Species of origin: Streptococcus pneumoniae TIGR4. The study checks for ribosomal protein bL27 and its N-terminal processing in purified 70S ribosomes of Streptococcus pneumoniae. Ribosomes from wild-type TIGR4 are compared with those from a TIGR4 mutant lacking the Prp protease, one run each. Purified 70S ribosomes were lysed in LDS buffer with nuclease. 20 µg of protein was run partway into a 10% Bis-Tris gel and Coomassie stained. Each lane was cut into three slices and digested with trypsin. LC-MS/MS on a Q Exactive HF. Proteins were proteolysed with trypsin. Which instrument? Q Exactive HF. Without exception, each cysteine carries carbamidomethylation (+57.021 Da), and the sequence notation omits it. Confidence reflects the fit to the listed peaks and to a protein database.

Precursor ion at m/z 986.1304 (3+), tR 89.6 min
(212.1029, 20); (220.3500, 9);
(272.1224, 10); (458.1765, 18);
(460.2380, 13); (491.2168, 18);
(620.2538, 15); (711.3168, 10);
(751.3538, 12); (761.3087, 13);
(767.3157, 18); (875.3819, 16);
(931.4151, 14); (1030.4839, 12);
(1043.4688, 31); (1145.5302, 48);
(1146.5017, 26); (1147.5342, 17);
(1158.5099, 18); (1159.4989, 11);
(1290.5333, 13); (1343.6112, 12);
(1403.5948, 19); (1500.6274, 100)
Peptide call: YPENEQLGVDVVIPNMDYLFENSDR 90%
Calculated mass: 2955.3597 Da
Mass error: +3.3 ppm
Intensity explained: 65%
Bond coverage: 10 of 24
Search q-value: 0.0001
Explained peaks: 212.1029 -> int PN; 272.1224 -> int GVD; 491.2168 -> y4; 620.2538 -> y5; 761.3087 -> b6; 931.4151 -> b8; 1030.4839 -> b9; 1043.4688 -> y8; 1145.5302 -> b10; 1158.5099 -> y9; 1403.5948 -> y11; 1500.6274 -> y12